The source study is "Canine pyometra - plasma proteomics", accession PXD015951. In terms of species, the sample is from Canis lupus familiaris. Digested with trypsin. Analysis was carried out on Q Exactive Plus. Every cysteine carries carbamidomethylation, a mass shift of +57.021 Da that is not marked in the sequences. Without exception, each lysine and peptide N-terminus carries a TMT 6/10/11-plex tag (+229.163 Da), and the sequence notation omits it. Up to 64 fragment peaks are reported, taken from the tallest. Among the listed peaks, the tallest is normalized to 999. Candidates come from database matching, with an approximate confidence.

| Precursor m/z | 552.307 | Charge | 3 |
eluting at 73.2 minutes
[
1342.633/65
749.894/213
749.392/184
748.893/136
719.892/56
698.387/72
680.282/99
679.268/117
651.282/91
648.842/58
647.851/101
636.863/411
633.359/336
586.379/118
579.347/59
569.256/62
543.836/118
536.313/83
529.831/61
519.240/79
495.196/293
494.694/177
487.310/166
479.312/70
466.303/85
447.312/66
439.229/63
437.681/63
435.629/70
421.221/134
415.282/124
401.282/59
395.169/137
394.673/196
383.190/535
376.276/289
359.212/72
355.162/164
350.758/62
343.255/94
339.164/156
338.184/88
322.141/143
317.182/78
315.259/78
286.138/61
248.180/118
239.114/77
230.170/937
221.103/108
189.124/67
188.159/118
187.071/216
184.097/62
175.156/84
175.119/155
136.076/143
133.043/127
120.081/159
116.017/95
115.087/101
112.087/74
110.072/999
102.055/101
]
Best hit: LKEQEADTALG plus a sodium ion in place of a proton (+21.982 Da), site not determined, 40%; or another sequence or form, 60%
Interpreted peaks:
- 102.055: imm E
- 189.124: y2
- 230.170: whole tag
- 315.259: a1
- 343.255: b1
- 350.758: b2^2
- 415.282: b3^2
- 479.312: b4^2
- 543.836: b5^2
- 569.256: y6
- 579.347: b6^2
- 647.851: b7^2
- 680.282: y7-H2O
- 698.387: b8^2